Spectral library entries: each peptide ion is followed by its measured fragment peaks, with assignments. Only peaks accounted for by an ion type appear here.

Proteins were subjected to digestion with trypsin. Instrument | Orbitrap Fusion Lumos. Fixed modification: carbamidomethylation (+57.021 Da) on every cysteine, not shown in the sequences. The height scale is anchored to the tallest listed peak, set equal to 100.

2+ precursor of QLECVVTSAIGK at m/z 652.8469
129.102 = 100 (y1-H2O); 133.043 = 36 (imm. C(cam)); 147.113 = 55 (y1)
204.134 = 92 (y2); 214.157 = 51 (a2); 317.219 = 35 (y3)
354.167 = 26 (b3-NH3); 576.337 = 88 (y6); 675.405 = 90 (y7)
774.472 = 35 (y8); 934.500 = 33 (y9); 1063.544 = 38 (y10)
Match probability: 0.99

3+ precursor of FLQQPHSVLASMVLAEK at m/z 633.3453
233.165 = 95 (a2); 235.119 = 25 (internal PH); 257.125 = 9 (internal QQ)
258.145 = 14 (y2-H2O); 261.160 = 16 (b2); 276.156 = 14 (y2)
347.193 = 27 (y3); 460.277 = 29 (y4); 559.346 = 17 (y5)
690.387 = 9 (y6); 777.421 = 33 (y7); 848.455 = 39 (y8)
961.540 = 39 (y9); 1060.612 = 17 (y10); 1129.622 = 9 (y11-H2O)
1147.641 = 62 (y11); 1266.685 = 11 (y12-H2O); 1284.700 = 46 (y12)
1381.757 = 100 (y13); 1491.793 = 24 (y14-H2O); 1619.848 = 43 (y15-H2O)
1637.872 = 10 (y15); 1750.954 = 17 (y16)
Match probability: 0.99

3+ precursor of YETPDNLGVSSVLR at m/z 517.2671
136.075 = 17 (imm. Y); 175.119 = 19 (y1); 213.087 = 9 (internal PD)
265.118 = 9 (a2); 288.203 = 10 (y2); 293.113 = 12 (b2)
327.130 = 19 (internal PDN); 387.271 = 7 (y3); 394.160 = 8 (b3)
474.303 = 22 (y4); 561.334 = 100 (y5); 660.402 = 25 (y6)
702.272 = 9 (b6-H2O); 717.423 = 88 (y7); 720.281 = 20 (b6)
873.361 = 11 (b8-NH3)
Match probability: 0.99

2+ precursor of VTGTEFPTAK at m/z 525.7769
120.080 = 100 (imm. F); 147.112 = 14 (y1); 173.128 = 24 (a2)
201.123 = 18 (b2); 416.250 = 31 (y4); 563.317 = 9 (y5)
692.357 = 9 (y6); 793.412 = 13 (y7); 850.424 = 38 (y8)
904.427 = 24 (b9); 951.469 = 14 (y9)
Match probability: 0.99

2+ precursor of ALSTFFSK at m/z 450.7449
120.081 = 33 (imm. F); 129.102 = 26 (y1-H2O); 130.086 = 13 (y1-NH3)
147.113 = 34 (y1); 157.134 = 100 (a2); 185.129 = 29 (b2)
216.135 = 9 (y2-H2O); 234.145 = 40 (y2); 318.146 = 32 (internal STF-H2O)
336.156 = 15 (internal STF); 381.215 = 31 (y3); 528.283 = 20 (y4)
629.332 = 15 (y5); 698.351 = 8 (y6-H2O); 716.363 = 67 (y6)
Match probability: 0.99